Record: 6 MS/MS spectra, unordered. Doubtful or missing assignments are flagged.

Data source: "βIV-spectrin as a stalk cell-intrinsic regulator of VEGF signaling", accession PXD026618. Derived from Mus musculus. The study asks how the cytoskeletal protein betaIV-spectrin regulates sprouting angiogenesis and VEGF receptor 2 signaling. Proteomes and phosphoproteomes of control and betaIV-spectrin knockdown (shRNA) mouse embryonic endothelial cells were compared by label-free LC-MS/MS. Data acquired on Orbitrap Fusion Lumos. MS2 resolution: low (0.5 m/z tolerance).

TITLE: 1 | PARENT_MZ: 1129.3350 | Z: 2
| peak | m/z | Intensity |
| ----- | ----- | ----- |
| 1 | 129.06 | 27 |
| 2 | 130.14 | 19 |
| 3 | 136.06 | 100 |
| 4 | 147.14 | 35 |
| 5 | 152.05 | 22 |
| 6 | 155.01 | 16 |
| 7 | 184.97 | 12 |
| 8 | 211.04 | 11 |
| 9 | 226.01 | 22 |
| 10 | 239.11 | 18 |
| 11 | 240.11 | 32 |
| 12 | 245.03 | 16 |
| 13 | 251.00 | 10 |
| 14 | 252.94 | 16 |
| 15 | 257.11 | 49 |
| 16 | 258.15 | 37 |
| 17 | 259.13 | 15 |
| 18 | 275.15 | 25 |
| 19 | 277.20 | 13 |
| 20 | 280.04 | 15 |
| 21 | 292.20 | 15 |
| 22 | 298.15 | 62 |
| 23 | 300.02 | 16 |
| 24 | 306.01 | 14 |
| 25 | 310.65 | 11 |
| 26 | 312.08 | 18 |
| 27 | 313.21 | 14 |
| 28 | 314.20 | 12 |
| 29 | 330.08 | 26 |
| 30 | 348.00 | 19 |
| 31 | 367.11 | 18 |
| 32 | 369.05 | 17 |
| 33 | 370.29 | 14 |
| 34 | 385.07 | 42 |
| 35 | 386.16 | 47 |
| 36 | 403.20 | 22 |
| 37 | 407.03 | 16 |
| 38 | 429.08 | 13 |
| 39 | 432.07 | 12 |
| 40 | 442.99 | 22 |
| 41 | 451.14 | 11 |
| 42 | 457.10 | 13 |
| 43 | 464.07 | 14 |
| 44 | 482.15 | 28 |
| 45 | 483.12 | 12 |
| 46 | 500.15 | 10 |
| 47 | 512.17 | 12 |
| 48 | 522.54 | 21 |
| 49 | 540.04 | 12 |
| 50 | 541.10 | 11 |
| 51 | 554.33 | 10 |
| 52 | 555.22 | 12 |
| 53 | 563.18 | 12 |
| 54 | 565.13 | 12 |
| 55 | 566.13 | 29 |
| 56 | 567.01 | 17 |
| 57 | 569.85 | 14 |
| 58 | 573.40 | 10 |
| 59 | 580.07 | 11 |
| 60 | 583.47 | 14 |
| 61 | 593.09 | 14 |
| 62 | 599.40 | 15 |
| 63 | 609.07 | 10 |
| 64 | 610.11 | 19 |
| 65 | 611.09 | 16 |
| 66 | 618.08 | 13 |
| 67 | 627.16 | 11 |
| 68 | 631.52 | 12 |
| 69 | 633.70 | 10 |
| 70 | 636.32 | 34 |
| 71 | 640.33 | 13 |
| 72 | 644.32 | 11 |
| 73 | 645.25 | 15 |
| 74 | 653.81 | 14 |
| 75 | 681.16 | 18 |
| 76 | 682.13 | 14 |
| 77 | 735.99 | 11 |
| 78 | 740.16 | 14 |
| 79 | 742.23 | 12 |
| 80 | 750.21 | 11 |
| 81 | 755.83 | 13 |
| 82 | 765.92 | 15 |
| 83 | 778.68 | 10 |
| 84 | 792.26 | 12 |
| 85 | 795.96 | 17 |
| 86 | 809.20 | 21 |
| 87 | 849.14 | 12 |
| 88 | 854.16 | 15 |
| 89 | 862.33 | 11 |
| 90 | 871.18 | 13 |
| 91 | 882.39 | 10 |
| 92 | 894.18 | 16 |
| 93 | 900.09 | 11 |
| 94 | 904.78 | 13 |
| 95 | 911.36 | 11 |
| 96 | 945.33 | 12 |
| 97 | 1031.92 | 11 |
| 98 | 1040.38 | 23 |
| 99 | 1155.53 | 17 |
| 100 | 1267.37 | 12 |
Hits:
- S(ph)LDS(ph)DES(ph)EDEDDDYQQK (very strong, 99%)
PTMs: phosphorylation on S1, phosphorylation on S4 and phosphorylation on S7
Error: +0.4 ppm
Labelled peaks:
129.06: y1-H2O
136.06: immonium Y
147.14: y1
257.11: y2-H2O
275.15: y2
298.15: b3-H3PO4
385.07: y3-H2O
386.16: y3-NH3
403.20: y3
563.18: b4
566.13: y4
580.07: b5-H3PO4
681.16: y5
911.36: y7
1040.38: y8
1155.53: y9

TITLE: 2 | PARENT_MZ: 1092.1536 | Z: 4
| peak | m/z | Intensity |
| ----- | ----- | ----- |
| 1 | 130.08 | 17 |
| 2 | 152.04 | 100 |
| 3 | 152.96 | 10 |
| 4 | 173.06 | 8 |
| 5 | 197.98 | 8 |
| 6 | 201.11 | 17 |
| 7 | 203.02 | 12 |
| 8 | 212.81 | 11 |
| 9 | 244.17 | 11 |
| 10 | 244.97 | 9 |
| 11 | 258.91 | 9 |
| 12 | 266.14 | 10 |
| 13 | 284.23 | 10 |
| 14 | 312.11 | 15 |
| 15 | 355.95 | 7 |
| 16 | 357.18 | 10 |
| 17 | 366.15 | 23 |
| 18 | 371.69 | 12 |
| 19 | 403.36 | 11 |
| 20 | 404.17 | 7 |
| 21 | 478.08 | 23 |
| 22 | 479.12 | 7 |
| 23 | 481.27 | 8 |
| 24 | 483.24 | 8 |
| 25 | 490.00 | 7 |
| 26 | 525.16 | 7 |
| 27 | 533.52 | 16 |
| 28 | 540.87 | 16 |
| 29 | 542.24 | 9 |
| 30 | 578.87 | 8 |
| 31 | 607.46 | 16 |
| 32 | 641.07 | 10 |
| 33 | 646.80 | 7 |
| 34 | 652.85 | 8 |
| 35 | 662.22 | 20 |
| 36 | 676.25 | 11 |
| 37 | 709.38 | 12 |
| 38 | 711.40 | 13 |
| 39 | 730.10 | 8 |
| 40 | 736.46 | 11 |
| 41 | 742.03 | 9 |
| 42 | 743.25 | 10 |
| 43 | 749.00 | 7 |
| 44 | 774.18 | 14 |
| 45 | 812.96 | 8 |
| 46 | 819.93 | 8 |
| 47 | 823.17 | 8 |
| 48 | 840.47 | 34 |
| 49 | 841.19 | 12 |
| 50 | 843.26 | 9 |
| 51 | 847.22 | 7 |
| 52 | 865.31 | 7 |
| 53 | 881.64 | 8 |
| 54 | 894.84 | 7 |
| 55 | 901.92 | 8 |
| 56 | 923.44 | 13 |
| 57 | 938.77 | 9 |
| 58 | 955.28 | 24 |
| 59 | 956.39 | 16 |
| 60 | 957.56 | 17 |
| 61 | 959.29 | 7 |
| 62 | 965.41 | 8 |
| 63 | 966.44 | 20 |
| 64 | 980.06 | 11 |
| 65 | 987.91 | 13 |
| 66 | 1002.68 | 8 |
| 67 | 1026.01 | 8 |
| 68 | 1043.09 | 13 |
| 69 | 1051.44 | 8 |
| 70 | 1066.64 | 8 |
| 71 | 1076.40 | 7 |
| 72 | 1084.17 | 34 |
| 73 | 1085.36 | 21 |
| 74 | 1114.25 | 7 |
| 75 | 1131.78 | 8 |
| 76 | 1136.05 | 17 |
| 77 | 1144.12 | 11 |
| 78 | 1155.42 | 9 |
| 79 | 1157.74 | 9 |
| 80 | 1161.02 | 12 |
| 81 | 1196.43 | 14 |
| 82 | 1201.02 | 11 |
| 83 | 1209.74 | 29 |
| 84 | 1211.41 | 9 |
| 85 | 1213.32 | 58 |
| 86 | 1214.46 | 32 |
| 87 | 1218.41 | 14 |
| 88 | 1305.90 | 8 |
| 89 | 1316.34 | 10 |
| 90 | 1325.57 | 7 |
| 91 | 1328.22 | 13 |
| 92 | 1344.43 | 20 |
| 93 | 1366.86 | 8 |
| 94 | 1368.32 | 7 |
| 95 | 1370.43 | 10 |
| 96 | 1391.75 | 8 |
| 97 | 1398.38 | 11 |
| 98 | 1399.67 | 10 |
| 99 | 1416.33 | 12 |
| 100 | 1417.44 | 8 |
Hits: no peptide assigned

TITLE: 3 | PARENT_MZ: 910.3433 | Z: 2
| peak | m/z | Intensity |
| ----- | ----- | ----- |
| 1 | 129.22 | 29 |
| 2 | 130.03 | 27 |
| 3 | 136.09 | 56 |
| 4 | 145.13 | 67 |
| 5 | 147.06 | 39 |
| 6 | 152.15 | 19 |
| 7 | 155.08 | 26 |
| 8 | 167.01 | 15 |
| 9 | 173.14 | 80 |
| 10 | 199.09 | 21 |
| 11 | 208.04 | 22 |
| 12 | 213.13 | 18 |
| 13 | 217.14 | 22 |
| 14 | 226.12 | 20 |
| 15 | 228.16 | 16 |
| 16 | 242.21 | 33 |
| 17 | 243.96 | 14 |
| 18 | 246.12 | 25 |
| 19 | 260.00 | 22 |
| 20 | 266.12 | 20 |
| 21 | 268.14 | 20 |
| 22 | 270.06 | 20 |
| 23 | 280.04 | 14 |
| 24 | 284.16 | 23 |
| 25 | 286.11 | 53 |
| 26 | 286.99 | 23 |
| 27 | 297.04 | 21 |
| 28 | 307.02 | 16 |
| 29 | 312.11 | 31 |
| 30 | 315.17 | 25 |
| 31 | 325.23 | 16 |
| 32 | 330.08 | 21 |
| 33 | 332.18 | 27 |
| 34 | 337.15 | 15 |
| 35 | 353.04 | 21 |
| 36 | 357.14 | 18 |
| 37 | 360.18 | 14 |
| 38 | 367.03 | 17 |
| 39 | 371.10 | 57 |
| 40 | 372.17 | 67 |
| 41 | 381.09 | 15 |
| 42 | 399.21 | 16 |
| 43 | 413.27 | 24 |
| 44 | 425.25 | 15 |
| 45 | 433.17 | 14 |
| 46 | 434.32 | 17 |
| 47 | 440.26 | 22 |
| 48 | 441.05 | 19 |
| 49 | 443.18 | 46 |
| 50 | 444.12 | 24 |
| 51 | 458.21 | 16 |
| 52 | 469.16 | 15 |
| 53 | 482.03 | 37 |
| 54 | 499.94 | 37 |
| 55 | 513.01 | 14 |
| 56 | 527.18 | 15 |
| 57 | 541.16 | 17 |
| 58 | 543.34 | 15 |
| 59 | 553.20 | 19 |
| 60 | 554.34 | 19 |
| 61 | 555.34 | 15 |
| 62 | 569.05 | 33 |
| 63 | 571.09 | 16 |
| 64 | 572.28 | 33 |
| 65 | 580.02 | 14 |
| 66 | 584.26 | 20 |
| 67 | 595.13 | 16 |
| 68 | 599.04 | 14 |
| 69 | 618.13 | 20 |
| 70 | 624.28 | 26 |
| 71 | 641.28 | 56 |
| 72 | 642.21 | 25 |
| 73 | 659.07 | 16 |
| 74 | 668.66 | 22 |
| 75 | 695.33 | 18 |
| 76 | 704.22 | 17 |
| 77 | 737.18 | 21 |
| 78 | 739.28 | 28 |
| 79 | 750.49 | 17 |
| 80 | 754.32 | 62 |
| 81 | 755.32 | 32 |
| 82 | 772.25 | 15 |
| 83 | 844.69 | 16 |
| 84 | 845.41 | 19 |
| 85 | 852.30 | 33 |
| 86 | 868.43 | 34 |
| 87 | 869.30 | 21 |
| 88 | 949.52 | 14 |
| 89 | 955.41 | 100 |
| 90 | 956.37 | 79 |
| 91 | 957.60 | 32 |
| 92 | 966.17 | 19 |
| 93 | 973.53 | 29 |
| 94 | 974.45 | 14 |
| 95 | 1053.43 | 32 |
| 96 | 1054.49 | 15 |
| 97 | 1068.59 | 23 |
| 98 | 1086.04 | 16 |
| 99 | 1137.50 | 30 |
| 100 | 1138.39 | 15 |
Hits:
- TASES(ph)ISNLS(ph)EAGS(ph)VK (very weak, 25%)
- TAS(ph)ESISNLS(ph)EAGS(ph)VK (very weak, 25%)
- TAS(ph)ESIS(ph)NLSEAGS(ph)VK (very weak, 20%)
- TASES(ph)IS(ph)NLSEAGS(ph)VK (very weak, 15%)
Localization is not certain.
Labelled peaks for the first candidate:
145.13: a2
147.06: y1
155.08: b2-H2O
173.14: b2
228.16: y2-H2O
242.21: b3-H2O
246.12: y2
260.00: b3
315.17: y3-H3PO4
371.10: b4-H2O
372.17: y4-H3PO4
413.27: y3
443.18: y5-H3PO4
458.21: b5-H3PO4
541.16: y5
572.28: y6-H3PO4
641.28: a6
739.28: y7-H3PO4
852.30: y8-H3PO4 or b8-H2O
1053.43: y10-H3PO4
1054.49: y10-H3PO4 iso1

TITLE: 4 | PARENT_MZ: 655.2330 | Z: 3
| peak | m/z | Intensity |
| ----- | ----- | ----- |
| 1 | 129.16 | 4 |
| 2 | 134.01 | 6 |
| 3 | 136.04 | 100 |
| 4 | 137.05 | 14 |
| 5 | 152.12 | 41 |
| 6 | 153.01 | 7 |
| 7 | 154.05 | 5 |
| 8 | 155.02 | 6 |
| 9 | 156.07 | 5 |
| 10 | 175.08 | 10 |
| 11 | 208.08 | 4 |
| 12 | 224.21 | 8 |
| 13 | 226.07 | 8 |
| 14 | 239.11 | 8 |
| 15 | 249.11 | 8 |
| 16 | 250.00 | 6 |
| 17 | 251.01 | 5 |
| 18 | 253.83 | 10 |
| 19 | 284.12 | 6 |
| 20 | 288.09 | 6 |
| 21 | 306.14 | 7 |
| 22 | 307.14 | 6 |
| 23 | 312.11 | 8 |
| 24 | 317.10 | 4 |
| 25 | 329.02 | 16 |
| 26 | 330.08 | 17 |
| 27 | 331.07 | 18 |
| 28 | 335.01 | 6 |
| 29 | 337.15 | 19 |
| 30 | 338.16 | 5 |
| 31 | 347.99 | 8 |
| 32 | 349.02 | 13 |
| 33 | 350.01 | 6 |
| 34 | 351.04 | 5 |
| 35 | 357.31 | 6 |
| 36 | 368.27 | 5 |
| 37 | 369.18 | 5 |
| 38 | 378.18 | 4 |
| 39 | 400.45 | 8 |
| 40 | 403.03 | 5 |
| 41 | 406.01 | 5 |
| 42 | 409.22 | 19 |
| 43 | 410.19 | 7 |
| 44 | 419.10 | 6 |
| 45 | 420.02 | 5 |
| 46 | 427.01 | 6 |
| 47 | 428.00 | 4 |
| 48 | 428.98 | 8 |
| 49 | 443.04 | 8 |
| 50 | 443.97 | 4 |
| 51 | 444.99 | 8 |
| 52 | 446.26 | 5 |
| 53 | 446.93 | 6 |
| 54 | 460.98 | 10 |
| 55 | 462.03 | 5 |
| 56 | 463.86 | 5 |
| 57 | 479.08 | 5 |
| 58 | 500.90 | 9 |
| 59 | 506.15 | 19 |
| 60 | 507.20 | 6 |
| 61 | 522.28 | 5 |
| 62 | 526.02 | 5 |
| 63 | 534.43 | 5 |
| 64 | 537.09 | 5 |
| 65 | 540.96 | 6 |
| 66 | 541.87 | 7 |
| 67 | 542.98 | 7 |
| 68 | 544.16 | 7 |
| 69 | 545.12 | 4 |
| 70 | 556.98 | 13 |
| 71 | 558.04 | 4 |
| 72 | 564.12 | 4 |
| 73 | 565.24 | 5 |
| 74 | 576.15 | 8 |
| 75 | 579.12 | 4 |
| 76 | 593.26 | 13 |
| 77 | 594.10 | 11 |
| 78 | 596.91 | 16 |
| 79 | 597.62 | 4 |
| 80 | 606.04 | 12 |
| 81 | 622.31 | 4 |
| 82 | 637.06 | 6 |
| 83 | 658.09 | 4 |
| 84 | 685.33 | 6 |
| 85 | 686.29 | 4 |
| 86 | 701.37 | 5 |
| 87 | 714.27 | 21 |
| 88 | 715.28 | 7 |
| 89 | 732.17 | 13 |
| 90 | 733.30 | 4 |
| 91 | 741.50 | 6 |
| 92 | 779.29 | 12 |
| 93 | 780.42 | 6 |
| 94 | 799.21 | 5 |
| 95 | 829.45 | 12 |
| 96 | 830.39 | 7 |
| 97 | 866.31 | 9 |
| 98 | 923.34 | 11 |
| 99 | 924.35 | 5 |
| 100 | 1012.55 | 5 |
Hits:
- THS(ph)TS(ph)SS(ph)IGSGESPFSR (very weak, 20%)
- THS(ph)TS(ph)S(ph)SIGSGESPFSR (very weak, 20%)
- THS(ph)TSS(ph)S(ph)IGSGESPFSR (very weak, 10%)
- THS(ph)T(ph)SSS(ph)IGSGESPFSR (very weak, 10%)
- something else (weak, 40%)
Localization is not certain.
Labelled peaks for the first candidate:
175.08: y1
239.11: b2
253.83: y4 2+ or b4 2+
406.01: b3
409.22: y3
410.19: y3 iso1
500.90: b9-H3PO4 2+
506.15: y4
576.15: b5-H3PO4
593.26: y5
596.91: y12-H3PO4 2+
779.29: y7
780.42: y7 iso1
866.31: y8
923.34: y9
924.35: y9 iso1

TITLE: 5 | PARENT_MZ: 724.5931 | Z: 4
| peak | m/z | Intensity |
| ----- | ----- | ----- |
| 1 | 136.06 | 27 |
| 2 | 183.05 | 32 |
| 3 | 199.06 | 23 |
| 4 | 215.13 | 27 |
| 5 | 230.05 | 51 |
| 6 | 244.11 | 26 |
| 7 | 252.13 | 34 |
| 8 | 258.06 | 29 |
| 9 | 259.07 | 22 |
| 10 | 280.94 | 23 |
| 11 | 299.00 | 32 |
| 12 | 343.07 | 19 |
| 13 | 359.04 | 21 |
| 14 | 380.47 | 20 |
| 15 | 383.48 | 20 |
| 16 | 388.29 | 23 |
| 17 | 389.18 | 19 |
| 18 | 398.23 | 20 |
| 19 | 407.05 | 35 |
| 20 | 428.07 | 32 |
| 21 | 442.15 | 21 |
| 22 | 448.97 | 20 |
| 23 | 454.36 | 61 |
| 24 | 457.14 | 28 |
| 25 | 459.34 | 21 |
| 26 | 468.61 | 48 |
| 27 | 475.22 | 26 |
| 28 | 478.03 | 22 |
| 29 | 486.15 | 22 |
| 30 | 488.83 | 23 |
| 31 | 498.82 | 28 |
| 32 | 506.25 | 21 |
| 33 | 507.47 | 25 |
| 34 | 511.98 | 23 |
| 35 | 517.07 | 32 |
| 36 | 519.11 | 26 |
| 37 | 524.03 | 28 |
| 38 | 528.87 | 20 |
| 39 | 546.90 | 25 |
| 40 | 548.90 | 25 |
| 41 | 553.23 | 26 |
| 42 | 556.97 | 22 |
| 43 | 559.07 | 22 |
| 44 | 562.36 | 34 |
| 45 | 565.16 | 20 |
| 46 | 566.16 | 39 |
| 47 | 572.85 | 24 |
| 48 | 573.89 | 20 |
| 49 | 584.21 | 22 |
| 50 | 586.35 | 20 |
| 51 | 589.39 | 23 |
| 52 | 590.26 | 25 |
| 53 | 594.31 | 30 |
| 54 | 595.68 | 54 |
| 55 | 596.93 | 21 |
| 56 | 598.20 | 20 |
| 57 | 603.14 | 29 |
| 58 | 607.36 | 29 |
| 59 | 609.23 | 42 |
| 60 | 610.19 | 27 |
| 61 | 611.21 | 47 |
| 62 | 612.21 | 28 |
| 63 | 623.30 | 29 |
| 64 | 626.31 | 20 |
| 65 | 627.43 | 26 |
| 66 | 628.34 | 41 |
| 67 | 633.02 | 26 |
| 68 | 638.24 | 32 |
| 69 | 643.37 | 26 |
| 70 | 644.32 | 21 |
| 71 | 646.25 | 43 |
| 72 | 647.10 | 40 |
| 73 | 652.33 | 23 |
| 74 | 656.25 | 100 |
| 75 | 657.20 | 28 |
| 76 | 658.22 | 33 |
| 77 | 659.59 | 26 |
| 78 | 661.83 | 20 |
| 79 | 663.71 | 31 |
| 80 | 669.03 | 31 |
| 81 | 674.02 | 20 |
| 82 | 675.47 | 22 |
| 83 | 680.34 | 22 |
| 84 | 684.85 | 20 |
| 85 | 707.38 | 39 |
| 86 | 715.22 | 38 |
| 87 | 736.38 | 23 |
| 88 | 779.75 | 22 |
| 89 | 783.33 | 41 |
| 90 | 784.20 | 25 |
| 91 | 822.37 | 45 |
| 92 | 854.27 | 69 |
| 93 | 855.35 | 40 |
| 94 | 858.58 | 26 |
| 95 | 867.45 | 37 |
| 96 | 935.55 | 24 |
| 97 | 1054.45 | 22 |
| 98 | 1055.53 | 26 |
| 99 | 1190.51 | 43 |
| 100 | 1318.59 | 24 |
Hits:
- RPLTTS(ph)PSLEGTQETYTVAHEENVR (weak, 40%)
- RPLTTSPS(ph)LEGTQETYTVAHEENVR (very weak, 30%)
- RPLTT(ph)SPSLEGTQETYTVAHEENVR (very weak, 20%)
- RPLT(ph)TSPSLEGTQETYTVAHEENVR (very weak, 10%)
Localization is not certain.
Labelled peaks for the first candidate:
136.06: immonium Y
388.29: y3
517.07: y4
609.23: y10 2+
638.24: b6-H3PO4
646.25: y5
736.38: b6
783.33: y6
784.20: y6 iso1
822.37: b8-H3PO4
854.27: y7
855.35: y7 iso1
867.45: y15 2+
935.55: b9-H3PO4 or y8-H2O
1054.45: y9
1190.51: b21 2+
1318.59: y11

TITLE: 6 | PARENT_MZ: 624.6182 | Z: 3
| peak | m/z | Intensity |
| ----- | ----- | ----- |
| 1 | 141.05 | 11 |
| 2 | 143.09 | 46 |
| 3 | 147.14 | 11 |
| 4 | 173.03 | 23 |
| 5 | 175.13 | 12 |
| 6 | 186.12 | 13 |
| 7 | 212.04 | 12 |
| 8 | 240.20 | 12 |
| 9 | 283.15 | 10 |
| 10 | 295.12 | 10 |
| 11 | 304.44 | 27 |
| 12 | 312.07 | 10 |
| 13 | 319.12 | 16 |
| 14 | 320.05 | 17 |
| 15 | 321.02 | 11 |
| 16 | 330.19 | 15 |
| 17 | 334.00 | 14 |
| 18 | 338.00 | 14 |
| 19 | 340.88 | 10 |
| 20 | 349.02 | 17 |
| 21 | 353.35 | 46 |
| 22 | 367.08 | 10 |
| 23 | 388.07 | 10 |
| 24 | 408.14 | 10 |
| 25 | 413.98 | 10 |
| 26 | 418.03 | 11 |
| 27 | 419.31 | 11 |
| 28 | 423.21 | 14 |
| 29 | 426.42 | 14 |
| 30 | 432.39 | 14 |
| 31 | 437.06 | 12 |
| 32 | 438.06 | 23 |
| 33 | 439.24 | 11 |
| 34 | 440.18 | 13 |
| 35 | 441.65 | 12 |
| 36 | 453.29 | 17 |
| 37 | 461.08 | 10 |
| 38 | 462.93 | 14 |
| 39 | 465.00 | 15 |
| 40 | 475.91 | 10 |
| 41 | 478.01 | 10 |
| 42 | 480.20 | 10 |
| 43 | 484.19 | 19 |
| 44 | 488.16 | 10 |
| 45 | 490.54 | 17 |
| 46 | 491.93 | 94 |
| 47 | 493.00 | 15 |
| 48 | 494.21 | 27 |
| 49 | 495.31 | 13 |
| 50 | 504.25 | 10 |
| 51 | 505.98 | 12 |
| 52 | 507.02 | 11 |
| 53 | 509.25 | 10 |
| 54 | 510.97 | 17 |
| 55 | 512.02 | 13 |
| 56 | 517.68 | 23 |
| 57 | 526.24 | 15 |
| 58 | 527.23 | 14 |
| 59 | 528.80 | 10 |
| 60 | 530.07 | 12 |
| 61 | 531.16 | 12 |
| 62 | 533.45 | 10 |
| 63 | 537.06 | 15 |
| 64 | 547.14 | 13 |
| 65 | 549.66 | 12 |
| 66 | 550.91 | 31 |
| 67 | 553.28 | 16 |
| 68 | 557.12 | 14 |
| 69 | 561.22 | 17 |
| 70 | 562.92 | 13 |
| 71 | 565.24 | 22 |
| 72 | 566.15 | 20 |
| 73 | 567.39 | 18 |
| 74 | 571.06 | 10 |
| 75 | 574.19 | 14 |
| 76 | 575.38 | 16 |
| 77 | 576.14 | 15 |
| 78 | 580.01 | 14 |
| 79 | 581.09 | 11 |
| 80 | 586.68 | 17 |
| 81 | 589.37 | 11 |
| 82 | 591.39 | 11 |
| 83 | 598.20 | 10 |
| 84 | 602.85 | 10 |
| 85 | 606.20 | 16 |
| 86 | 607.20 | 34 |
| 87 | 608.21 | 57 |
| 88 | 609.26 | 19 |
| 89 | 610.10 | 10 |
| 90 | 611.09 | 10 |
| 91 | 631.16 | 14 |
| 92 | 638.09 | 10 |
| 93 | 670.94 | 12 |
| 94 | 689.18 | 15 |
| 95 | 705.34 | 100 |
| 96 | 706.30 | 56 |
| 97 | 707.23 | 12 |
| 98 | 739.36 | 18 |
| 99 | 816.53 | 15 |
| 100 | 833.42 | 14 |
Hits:
- AGGAS(ph)PAASSTTQPPAQHR (weak, 55%)
- AGGASPAASST(ph)TQPPAQHR (very weak, 20%)
- AGGASPAASSTT(ph)QPPAQHR (very weak, 15%)
- AGGASPAASS(ph)TTQPPAQHR (very weak, 5%)
Localization is not certain.
Labelled peaks for the first candidate:
175.13: y1
186.12: b3
312.07: y2
353.35: y6 2+
419.31: b10 2+
440.18: y3
494.21: b7-H3PO4 or y4-NH3
608.21: y5
609.26: y5 iso1
705.34: y6
706.30: y6 iso1
833.42: y7